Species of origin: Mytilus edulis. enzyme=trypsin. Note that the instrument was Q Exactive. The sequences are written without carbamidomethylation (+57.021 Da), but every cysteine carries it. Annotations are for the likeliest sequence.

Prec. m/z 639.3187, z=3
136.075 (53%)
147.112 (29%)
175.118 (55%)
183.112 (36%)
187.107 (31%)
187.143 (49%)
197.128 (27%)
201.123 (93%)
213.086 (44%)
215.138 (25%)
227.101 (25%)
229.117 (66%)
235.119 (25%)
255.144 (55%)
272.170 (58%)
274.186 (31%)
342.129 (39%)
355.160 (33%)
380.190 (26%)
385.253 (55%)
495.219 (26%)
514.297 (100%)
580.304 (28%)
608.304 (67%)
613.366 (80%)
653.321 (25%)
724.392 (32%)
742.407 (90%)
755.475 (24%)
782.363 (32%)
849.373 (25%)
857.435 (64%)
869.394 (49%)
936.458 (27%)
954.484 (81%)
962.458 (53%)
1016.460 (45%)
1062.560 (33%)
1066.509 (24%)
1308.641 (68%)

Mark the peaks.
175.118 -> y1, 272.170 -> y2, 385.253 -> y3, 514.297 -> y4, 613.366 -> y5, 742.407 -> y6, 857.435 -> y7, 954.484 -> y8, 1308.641 -> y11, 229.117 -> b2, 608.304 -> b5, 962.458 -> b8, 255.144 -> y2-NH3, 724.392 -> y6-H2O, 201.123 -> a2, 580.304 -> a5, 213.086 -> PD internal, 227.101 -> PE internal, 235.119 -> HP internal, 342.129 -> PDE internal, 355.160 -> PEQ internal, 380.190 -> LEH internal, 495.219 -> DLEH internal

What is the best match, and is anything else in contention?
LDLEHPEQPDEVEIPR
Reliability: 0.99

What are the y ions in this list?
y1, y2, y3, y4, y5, y6, y7, y8 and y11.

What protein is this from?
Vacuolar protein sorting-associated protein 18 homolog (MEDL_5339, A0A8S3Q210), residues 78 to 93.

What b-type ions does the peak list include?
b2, b5 and b8.